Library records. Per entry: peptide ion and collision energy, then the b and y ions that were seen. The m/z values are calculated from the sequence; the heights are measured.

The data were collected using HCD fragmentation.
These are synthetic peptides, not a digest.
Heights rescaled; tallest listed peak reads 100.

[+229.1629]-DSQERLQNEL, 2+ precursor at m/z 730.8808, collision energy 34
132.10 / 4 = y(1)
345.20 / 100 = b(1)
375.19 / 4 = y(3)
423.22 / 56 = b(5)(2+)
432.23 / 24 = b(2)
479.76 / 12 = b(6)(2+)
543.79 / 28 = b(7)(2+)
560.29 / 48 = b(3)
600.81 / 44 = b(8)(2+)
665.33 / 92 = b(9)(2+)
689.33 / 48 = b(4)
772.43 / 32 = y(6)
845.43 / 12 = b(5)
901.47 / 12 = y(7)
958.52 / 8 = b(6)
1029.53 / 8 = y(8)
1116.56 / 100 = y(9)

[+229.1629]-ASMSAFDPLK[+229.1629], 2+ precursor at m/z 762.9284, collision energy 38
301.21 / 16 = b(1)
376.28 / 35 = y(1)
388.24 / 17 = b(2)
489.36 / 6 = y(2)
519.28 / 11 = b(3)
586.41 / 100 = y(3)
606.31 / 15 = b(4)
677.35 / 15 = b(5)
701.44 / 5 = y(4)
824.42 / 8 = b(6)
848.51 / 3 = y(5)
919.55 / 2 = y(6)
939.44 / 54 = b(7)
1006.58 / 3 = y(7)
1036.50 / 2 = b(8)
1137.62 / 1 = y(8)
1149.58 / 2 = b(9)
1224.65 / 2 = y(9)

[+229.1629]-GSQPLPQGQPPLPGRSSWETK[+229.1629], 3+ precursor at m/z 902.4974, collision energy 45
287.19 / 17 = b(1)
374.22 / 40 = b(2)
376.28 / 24 = y(1)
477.32 / 15 = y(2)
502.28 / 100 = b(3)
599.34 / 20 = b(4)
606.37 / 6 = y(3)
638.85 / 3 = y(9)(2+)
695.39 / 3 = y(10)(2+)
712.42 / 38 = b(5)
743.91 / 2 = y(11)(2+)
792.45 / 14 = y(4)
879.48 / 5 = y(5)
937.53 / 5 = b(7)
966.51 / 8 = y(6)
994.55 / 5 = b(8)
997.54 / 3 = y(16)(2+)
1122.61 / 5 = y(7)
1276.68 / 6 = y(9)
1486.82 / 4 = y(11)
1583.87 / 5 = y(12)

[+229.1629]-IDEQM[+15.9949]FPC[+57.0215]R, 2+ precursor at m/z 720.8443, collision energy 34
175.12 / 50 = y(1)
335.15 / 3 = y(2)
343.25 / 43 = b(1)
432.20 / 46 = y(3)
458.28 / 100 = b(2)
579.27 / 21 = y(4)
587.32 / 38 = b(3)
715.38 / 45 = b(4)
726.31 / 2 = y(5)
854.36 / 6 = y(6)
862.42 / 17 = b(5)
983.41 / 14 = y(7)
1009.49 / 14 = b(6)
1098.43 / 9 = y(8)
1266.57 / 2 = b(8)

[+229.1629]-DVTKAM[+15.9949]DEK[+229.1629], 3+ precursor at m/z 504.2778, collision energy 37
310.68 / 2 = y(3)(2+)
337.21 / 5 = b(4)(2+)
345.20 / 28 = b(1)
372.73 / 54 = b(5)(2+)
376.28 / 83 = y(1)
384.19 / 9 = y(4)(2+)
419.71 / 4 = y(5)(2+)
444.27 / 43 = b(2)
446.24 / 13 = b(6)(2+)
483.76 / 8 = y(6)(2+)
503.76 / 12 = b(7)(2+)
505.32 / 100 = y(2)
534.28 / 4 = y(7)(2+)
545.31 / 76 = b(3)
568.28 / 2 = b(8)(2+)
583.82 / 3 = y(8)(2+)
620.35 / 98 = y(3)
673.41 / 47 = b(4)
744.45 / 11 = b(5)
767.38 / 11 = y(4)
838.42 / 8 = y(5)

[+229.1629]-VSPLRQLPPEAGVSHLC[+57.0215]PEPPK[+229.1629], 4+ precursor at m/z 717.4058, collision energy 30
285.69 / 34 = y(3)(2+)
329.24 / 3 = b(1)
376.28 / 28 = y(1)
391.76 / 3 = b(5)(2+)
398.74 / 14 = y(5)(2+)
473.33 / 17 = y(2)
478.76 / 14 = y(6)(2+)
512.33 / 7 = b(7)(2+)
570.38 / 100 = y(3)
600.01 / 38 = b(15)(3+)
615.32 / 3 = y(15)(3+)
637.71 / 34 = b(16)(3+)
673.90 / 7 = b(10)(2+)
691.05 / 86 = b(17)(3+)
699.42 / 7 = y(4)
709.42 / 7 = b(11)(2+)
737.93 / 14 = b(12)(2+)
766.41 / 55 = b(19)(3+)
787.47 / 21 = b(13)(2+)
796.48 / 72 = y(5)
830.98 / 59 = b(14)(2+)
899.51 / 31 = b(15)(2+)
922.48 / 10 = y(15)(2+)
956.05 / 17 = b(16)(2+)
956.51 / 34 = y(6)
1023.65 / 7 = b(7)
1036.07 / 14 = b(17)(2+)
1069.59 / 17 = y(7)
1149.12 / 3 = b(19)(2+)